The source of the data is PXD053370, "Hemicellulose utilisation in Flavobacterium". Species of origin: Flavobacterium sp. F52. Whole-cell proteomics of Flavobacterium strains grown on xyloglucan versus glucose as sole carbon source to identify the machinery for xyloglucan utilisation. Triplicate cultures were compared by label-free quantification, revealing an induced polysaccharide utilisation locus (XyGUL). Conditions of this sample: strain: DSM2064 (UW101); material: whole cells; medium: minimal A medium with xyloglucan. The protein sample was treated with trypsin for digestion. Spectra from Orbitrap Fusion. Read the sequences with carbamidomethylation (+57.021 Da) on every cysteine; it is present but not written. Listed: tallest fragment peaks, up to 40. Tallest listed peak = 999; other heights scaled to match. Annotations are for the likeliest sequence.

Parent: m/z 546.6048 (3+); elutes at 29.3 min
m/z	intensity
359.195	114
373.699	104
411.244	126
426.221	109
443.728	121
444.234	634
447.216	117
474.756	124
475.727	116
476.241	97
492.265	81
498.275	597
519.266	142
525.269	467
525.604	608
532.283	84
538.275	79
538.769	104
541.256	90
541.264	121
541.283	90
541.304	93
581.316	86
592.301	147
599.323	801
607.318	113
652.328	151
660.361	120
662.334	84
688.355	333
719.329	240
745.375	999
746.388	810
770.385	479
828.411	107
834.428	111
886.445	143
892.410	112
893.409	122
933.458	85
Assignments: 411.244 (y3) | 498.275 (y4) | 599.323 (y5) | 746.388 (y6) | 373.699 (y6^2) | 447.216 (y7^2) | 475.727 (y8^2) | 444.234 (b3) | 541.283 (b4) | 688.355 (b5) | 745.375 (b6) | 892.410 (b7) | 581.316 (y5-18) | 886.445 (y8-64) | 443.728 (y8-64^2) | 426.221 (b3-18) | 828.411 (b7-64) | 660.361 (a5) | 525.269 (p-64^3) | 525.604 (p-64^3 iso1) | 893.409 (b7 iso1)
Possible peptides:
1) RWTPFGM[Oxidation]FTSHVR (confidence 0.99)
PTMs: oxidation on M7
Molecular formula: C75H108N22O18S
Neutral mass: 1636.793 Da